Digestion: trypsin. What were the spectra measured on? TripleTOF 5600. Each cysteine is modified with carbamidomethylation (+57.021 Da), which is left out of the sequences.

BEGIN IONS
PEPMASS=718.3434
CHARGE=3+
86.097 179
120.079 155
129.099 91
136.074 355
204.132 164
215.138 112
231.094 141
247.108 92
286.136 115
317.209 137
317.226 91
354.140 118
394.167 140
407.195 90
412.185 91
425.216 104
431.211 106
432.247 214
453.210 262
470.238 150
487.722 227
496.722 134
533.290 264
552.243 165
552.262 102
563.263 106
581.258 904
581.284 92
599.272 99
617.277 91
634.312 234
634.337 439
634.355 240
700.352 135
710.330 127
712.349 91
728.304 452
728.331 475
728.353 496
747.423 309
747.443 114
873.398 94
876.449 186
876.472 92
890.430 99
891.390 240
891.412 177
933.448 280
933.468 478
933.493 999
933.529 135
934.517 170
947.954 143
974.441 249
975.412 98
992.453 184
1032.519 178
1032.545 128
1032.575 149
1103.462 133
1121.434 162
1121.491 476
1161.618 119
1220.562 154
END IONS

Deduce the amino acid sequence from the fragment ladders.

The uncharged mass of the precursor at m/z 718.3434 (3+) is 2152.008 Da.

y fragments, read from the C-terminus, starting with one water and one proton (19.018):
y2 204.132: +185.114 = a gap, perhaps G + K
y4 432.247: +228.115 = a gap, perhaps D + L/I, or E + V
y5 533.290: +101.043 = T
y6 634.337: +101.047 = T
y7 747.423: +113.086 = L/I
y8 876.472: +129.049 = E
y9 933.493: +57.021 = G
y10 1032.545: +99.052 = V
End of the y ladder to MH+: 1120.47 = an open gap

b series, reading in from the N-terminus, initial value a proton (1.007):
b ion 354.140: +353.133 = an open gap
b ion 453.210: +99.070 = V
b ion 581.258: +128.048 = Q
b ion 728.331: +147.073 = F
b ion 891.390: +163.059 = Y
b ion 992.453: +101.063 = T
b ion 1121.491: +129.038 = E
b ion 1220.562: +99.071 = V

Result: [353.133 Da]VQFYTEVGELTT[228.115 Da][185.114 Da], incomplete where a mass is shown. L stands for leucine or isoleucine, which have the same mass.

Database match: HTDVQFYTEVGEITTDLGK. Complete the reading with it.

Gap 353.133 -> HTD (353.134)
Gap 228.115 -> DL (228.111)
Gap 185.114 -> GK (185.116)
Calculated mass 2152.032 Da; observed 2152.008 Da.

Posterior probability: 0.99
Assigned peaks: 204.13 (y2), 432.25 (y4), 533.29 (y5), 634.34 (y6), 747.42 (y7), 876.47 (y8), 933.49 (y9), 1032.55 (y10), 1161.62 (y11), 354.14 (b3), 453.21 (b4), 581.26 (b5), 728.33 (b6), 891.39 (b7), 992.45 (b8), 496.72 (b8++), 1121.49 (b9), 1220.56 (b10), 563.26 (b5-H2O), 710.33 (b6-H2O), 873.40 (b7-H2O), 974.44 (b8-H2O), 975.41 (b8-NH3), 487.72 (b8-H2O++), 1103.46 (b9-H2O), 552.24 (b9-H2O++), 425.22 (a4), 712.35 (parent-H2O+++), 215.14 (internal IT), 286.14 (internal EVG), 412.19 (internal FYT), 431.21 (internal ITTD), 86.10 (imm(L/I)), 120.08 (imm(F)), 136.07 (imm(Y))